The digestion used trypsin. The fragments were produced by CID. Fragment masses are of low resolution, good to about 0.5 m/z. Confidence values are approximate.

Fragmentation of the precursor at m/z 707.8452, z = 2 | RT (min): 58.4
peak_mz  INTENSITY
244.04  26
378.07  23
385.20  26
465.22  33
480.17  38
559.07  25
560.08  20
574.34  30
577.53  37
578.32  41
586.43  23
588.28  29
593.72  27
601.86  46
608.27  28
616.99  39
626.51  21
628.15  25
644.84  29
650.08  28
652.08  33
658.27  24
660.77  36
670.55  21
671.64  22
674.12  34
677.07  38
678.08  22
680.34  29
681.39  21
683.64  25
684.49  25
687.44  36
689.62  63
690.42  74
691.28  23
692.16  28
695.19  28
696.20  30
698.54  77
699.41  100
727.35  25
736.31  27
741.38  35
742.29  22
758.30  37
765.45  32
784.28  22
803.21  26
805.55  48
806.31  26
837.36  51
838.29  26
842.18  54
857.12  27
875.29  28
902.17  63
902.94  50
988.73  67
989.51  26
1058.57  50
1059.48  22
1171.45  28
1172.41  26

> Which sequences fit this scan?
GWLDTTYLSSSGK
Est. probability: 99%

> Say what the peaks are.
378.07 → y4
465.22 → y5
578.32 → y6
741.38 → y7
1058.57 → y10
1171.45 → y11
586.43 → y11++
244.04 → b2
837.36 → b7
698.54 → prec-H2O++
742.29 → y7 M+1
838.29 → b7 M+1
1059.48 → y10 M+1
1172.41 → y11 M+1